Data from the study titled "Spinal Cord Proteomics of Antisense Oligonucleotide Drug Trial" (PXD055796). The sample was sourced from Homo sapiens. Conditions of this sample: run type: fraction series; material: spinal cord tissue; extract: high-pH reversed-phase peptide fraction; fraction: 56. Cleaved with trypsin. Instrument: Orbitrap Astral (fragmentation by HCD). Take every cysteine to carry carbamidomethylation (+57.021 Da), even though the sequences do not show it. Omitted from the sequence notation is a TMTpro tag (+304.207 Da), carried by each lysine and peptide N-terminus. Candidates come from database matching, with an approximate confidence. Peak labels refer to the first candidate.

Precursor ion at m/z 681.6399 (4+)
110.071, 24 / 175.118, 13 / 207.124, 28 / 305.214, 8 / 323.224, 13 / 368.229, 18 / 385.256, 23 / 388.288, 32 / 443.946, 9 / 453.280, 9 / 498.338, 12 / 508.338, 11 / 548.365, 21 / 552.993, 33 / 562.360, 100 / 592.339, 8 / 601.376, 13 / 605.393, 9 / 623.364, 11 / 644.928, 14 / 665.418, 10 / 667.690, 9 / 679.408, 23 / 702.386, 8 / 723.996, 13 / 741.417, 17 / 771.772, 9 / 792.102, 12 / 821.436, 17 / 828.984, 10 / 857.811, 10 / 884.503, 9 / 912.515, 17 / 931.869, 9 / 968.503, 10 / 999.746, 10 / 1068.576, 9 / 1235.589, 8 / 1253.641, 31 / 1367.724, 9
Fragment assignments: 175.118: y1; 385.256: y3; 498.338: y4; 821.436: y6; 968.503: y7; 1253.641: y10; 592.339: b2; 562.360: b4 2+; 679.408: b6 2+; 453.280: b6 3+; 828.984: b9 2+; 552.993: b9 3+; 368.229: y3-NH3; 110.071: Imm-H; 305.214: cleaved tag
Best candidate: WTVKPHIGEVFCYLPLR (confident, 99%)
Formula: C117[13C]14H201N27[15N]4O29S
Mass error: +1.0 ppm
Matched intensity: 51%
Backbone bonds with an ion: 10 of 16
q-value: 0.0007
Stretches of unproven order: W1-T2, V3-K4, P5-H6, G8-E9, C12-Y13, P15-L16